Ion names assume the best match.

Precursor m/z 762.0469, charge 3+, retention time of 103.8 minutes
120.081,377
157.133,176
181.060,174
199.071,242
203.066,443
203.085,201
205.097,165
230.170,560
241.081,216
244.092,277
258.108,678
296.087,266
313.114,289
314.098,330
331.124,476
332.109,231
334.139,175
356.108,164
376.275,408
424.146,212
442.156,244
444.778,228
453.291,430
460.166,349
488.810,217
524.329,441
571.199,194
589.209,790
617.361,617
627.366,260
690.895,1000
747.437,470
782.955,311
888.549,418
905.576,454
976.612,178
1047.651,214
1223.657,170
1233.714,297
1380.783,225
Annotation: 376.275 y(1) +K(tmt), 905.576 y(5), 453.291 y(5)^2, 976.612 y(6) +A, 488.810 y(6)^2, 1047.651 y(7) +A, 524.329 y(7)^2, 1233.714 y(9) +GE, 617.361 y(9)^2, 1380.783 y(10) +F, 690.895 y(10)^2, 747.437 y(11)^2 +I, 782.955 y(12)^2 +A, 332.109 b(3) +(ac)-SSD, 460.166 b(4) +Q, 589.209 b(5) +E, 888.549 y(5)-NH3, 444.778 y(5)-NH3^2, 199.071 b(2)-H2O, 314.098 b(3)-H2O, 442.156 b(4)-H2O, 571.199 b(5)-H2O, 203.066 int(SD), 203.085 int(MA), 205.097 int(FG), 244.092 int(DQ), 258.108 int(QE), 313.114 int(SDQ-H2O), 331.124 int(SDQ), 334.139 int(FGE), 120.081 imm(F), 230.170 cleaved tag
Sequence: (ac)-SSDQEMAIFGEAAPYLRK(tmt)
Probability: 0.99
Mods: acetylation on the N-terminus and a TMT 6/10/11-plex tag on K18 | Molecular formula: C98[13C]4H159N24[15N]O32S | Calculated mass: 2283.1408 Da | Intensity explained: 88% | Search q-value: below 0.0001

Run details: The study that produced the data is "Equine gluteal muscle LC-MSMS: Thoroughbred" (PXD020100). The sample originates from Equus caballus. The sample: strain: Thoroughbred; material: gluteus medius muscle; mixed groups: 5 RER-susceptible and 5 control horses in one TMT11 multiplex. The sample was digested using trypsin. Mass spectrometer used: Q Exactive HF.